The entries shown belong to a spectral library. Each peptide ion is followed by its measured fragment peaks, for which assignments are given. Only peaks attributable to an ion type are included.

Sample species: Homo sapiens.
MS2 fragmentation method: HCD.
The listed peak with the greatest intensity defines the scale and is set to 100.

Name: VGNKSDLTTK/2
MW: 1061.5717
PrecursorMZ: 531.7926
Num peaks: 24
129.102 100 a2
130.086 23 y1-NH3
147.112 34 y1
157.097 12 b2
230.149 8 y2-H2O
243.144 7 a3
248.160 21 y2
349.207 9 y3
382.208 4 b4-NH3
396.726 7 y7++
453.747 8 y8++
462.290 10 y4
473.253 5 y9-H2O++
473.745 9 y9-NH3++
482.257 24 y9++
522.786 5 precursor-H2O++
577.319 9 y5
601.293 5 b6
646.339 7 y6-H2O
664.350 36 y6
714.377 5 b7
792.445 11 y7
906.483 4 y8
963.508 13 y9
P(correct): 99%

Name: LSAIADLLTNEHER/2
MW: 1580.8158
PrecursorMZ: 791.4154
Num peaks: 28
102.055 8 imm(E)
110.071 24 imm(H)
157.133 26 internal-AI-CO
173.128 37 a2
175.119 22 y1
183.112 42 b2-H2O
185.128 19 internal-AI
187.143 12 internal-LT-CO
197.128 7 internal-LT-H2O
201.123 25 b2
215.138 17 internal-LT
227.175 9 internal-LL
254.149 100 b3-H2O
272.160 42 b3
300.155 15 internal-IAD
304.160 11 y2
343.198 14 internal-SAIA
357.249 23 a4
385.244 11 b4
441.219 22 y3
553.301 9 b6-H2O
570.259 10 y4
684.299 20 y5
785.351 59 y6
898.437 49 y7
1011.520 31 y8
1126.546 48 y9
1197.582 68 y10
P(correct): 99%

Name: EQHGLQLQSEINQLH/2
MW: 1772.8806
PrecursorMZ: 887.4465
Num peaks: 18
110.071 53 imm(H)
156.077 100 y1
243.109 9 internal-NQ
269.160 23 y2
377.155 14 b3-H2O
395.167 27 b3
397.222 9 y3
434.180 9 b4-H2O
452.188 20 b4
511.262 17 y4
565.278 13 b5
693.330 16 b6
758.899 15 y13++
806.413 15 b7
840.419 17 y7
878.942 15 precursor-NH3++
1081.559 15 y9
1379.728 27 y12
P(correct): 99%